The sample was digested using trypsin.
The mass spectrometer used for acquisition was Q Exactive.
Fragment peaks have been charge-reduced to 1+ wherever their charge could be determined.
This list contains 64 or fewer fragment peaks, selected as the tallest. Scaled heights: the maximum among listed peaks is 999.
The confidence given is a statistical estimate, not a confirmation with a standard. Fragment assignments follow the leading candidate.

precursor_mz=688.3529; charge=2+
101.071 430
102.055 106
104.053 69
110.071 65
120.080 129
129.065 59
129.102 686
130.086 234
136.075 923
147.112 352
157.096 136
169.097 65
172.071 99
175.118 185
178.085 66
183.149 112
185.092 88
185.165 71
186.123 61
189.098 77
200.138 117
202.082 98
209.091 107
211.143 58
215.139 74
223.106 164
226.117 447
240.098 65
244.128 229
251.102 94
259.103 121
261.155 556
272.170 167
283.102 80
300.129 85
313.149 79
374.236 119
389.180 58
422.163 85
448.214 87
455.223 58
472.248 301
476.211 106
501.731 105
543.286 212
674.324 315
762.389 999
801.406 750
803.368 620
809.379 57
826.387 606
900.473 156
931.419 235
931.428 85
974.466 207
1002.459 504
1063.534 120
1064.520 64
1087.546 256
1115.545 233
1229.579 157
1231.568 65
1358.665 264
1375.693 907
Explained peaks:
147.112 y1
261.155 y2
374.236 y3
472.248 b4
543.286 b5
674.324 b6
803.368 b7
931.428 b8
1002.459 b9
501.731 b9(2+)
1115.545 b10
1229.579 b11
129.102 y1-H2O
130.086 y1-NH3
244.128 y2-NH3
455.223 b4-NH3
974.466 a9
1087.546 a10
1375.693 parent
101.071 imm Q
102.055 imm E
104.053 imm M
Best hit: RISDAMEQALNK, probability 99%
Mods: none | Calculated mass: 1374.6925 Da | Cleavages seen: 8 of 11 | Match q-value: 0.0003